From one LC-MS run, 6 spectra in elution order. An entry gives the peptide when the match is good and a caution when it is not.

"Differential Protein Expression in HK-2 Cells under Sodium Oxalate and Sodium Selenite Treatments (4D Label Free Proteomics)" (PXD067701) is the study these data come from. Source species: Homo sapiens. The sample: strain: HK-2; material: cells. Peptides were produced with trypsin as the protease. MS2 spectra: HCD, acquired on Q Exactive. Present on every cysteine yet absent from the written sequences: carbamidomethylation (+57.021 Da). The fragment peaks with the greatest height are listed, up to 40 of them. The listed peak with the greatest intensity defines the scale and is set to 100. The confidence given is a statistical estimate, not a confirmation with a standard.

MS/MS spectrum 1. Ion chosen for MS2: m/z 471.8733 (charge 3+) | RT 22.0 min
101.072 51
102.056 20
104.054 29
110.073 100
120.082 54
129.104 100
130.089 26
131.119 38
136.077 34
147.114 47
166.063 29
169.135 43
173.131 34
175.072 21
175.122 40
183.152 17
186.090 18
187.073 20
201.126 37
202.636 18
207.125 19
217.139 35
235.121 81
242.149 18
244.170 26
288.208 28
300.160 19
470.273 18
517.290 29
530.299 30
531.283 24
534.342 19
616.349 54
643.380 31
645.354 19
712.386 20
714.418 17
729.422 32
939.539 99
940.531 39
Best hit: DSDSCHFNYLR
Confidence: 0.40
Lower-ranked matches: none
Measured neutral mass: 1412.598 Da
Ion assignments: 110.073 [immonium H], 120.082 [immonium F], 136.077 [immonium Y], 175.072 [a2], 175.122 [y1], 288.208 [y2], 712.386 [y5]

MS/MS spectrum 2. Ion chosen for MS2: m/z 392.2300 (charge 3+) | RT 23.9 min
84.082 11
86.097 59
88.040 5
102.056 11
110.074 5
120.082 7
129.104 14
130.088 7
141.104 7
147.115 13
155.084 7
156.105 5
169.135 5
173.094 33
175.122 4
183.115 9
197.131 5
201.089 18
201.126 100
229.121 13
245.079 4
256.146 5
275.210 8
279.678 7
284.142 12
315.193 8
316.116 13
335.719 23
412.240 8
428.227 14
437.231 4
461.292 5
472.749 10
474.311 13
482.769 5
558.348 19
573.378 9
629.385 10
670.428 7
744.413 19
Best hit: none found
Measured neutral mass: 1173.668 Da

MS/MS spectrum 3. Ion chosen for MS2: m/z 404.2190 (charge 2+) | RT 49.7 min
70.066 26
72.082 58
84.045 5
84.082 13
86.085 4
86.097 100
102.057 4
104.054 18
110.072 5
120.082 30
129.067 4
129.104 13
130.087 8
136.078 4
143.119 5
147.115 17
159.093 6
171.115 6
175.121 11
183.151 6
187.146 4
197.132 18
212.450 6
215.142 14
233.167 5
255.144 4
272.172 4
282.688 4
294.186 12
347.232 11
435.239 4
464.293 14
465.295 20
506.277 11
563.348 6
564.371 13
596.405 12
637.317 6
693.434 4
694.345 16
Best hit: LGMAYPR
Confidence: 0.95
Lower-ranked matches: none
Mods: none | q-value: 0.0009 | Source protein: Cathepsin D (CTSD, P07339) | Measured neutral mass: 806.423 Da
Ion assignments: 70.066 [immonium P], 86.097 [immonium L/I], 104.054 [immonium M], 136.078 [immonium Y], 143.119 [a2], 171.115 [b2], 175.121 [y1], 255.144 [y2-NH3], 272.172 [y2], 435.239 [y3], 506.277 [y4], 637.317 [y5], 694.345 [y6]

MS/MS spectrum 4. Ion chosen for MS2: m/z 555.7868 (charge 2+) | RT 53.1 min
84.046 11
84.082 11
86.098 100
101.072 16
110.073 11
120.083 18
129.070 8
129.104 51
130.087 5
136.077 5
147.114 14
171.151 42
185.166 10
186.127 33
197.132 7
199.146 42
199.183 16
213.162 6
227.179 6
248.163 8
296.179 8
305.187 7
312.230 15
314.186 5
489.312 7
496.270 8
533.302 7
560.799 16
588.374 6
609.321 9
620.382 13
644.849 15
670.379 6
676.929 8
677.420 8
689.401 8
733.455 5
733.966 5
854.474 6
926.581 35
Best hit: AGDSELFLMK
Confidence: 0.50
Lower-ranked matches: none
Measured neutral mass: 1109.559 Da
Ion assignments: 84.046 [immonium E-H2O], 84.082 [immonium K-NH3], 86.098 [immonium L/I], 101.072 [a2], 120.083 [immonium F], 129.104 [y1-H2O], 130.087 [y1-NH3], 147.114 [y1]

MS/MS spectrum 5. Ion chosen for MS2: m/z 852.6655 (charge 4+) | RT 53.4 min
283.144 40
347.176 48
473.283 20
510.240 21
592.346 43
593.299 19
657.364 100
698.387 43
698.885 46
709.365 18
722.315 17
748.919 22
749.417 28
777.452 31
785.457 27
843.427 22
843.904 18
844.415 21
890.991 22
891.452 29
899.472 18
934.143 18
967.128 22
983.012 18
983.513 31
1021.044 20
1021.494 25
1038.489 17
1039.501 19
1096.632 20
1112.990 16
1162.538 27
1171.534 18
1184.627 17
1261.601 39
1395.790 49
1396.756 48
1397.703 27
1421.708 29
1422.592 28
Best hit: AFQYVETHGEVCPANWTPDSPTIKPSPAASK, carrying a sodium ion in place of a proton (+21.982 Da) at an undetermined site
Confidence: 0.40
Lower-ranked matches: none
Measured neutral mass: 3406.633 Da
Ion assignments: 283.144 [int PAN], 347.176 [b3], 473.283 [y5], 510.240 [b4], 592.346 [y12 2+], 657.364 [y7], 698.387 [y14 2+], 698.885 [y14 2+ isotope], 722.315 [b12 2+], 748.919 [y15 2+], 749.417 [y15 2+ isotope], 785.457 [y8], 983.012 [y19 2+], 983.513 [y19 2+ isotope], 1096.632 [y11], 1112.990 [b19 2+], 1395.790 [y14]

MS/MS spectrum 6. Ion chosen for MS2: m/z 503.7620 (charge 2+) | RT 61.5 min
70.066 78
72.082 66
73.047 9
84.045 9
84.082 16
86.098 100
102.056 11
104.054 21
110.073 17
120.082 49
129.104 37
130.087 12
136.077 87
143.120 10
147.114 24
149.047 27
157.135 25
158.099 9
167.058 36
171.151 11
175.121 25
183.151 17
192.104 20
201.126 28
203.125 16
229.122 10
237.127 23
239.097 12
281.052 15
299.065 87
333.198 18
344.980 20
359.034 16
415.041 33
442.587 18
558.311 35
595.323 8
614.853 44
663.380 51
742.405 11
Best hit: YTFYVWK
Confidence: 0.70
Lower-ranked matches: none
Measured neutral mass: 1005.509 Da
Ion assignments: 72.082 [immonium V], 84.082 [immonium K-NH3], 120.082 [immonium F], 129.104 [y1-H2O], 130.087 [y1-NH3], 136.077 [immonium Y], 147.114 [y1], 237.127 [a2], 333.198 [y2], 595.323 [y4], 742.405 [y5]